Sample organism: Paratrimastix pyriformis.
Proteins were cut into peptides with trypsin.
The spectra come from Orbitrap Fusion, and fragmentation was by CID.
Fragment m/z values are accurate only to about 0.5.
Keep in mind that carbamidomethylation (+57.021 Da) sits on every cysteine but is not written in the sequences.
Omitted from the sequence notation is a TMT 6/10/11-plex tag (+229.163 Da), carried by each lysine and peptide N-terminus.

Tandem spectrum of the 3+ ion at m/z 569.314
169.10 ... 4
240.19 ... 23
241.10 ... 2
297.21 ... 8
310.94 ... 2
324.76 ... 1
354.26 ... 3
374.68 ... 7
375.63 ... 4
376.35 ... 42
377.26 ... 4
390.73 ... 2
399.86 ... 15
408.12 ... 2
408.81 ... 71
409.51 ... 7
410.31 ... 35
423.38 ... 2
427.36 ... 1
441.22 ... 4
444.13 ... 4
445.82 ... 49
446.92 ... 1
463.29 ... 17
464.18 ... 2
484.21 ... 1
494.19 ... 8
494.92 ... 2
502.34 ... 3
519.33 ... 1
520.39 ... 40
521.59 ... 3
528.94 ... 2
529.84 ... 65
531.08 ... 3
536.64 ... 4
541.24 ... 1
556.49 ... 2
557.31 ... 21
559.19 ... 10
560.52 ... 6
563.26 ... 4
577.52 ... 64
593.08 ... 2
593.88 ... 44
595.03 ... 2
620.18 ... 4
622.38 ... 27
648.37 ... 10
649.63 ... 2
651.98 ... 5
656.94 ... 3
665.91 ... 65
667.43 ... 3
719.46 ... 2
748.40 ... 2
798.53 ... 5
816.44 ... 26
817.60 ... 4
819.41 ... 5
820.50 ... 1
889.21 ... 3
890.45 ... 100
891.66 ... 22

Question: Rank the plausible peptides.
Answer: DFQQAAPAAGGSK (prob. 99%)

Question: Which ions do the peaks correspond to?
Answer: y1 376.35, y1 M+1 377.26, y7-H2O²⁺ 399.86, y7²⁺ 408.81, b5²⁺ 410.31, b6²⁺ 445.82, y2 463.29, b7²⁺ 494.19, y3-H2O 502.34, y3 520.39, b8²⁺ 529.84, y4 577.52, b10²⁺ 593.88, b3 620.18, b11²⁺ 622.38, y5 648.37, b12-H2O²⁺ 656.94, b12²⁺ 665.91, y6 719.46, b4 748.40, y7 816.44, y7 M+1 817.60, b5 819.41, b5 M+1 820.50, b6 890.45

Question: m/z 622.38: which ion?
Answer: The m/z 622.38 peak is b11²⁺, meaning the first 11 residues (DFQQAAPAAGG), charge 2+.

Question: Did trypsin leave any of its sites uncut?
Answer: No missed sites.

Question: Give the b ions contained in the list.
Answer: b3, b4, b5, b6, b7, b8, b10, b11 and b12.

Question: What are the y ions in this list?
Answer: y1, y2, y3, y4, y5, y6 and y7.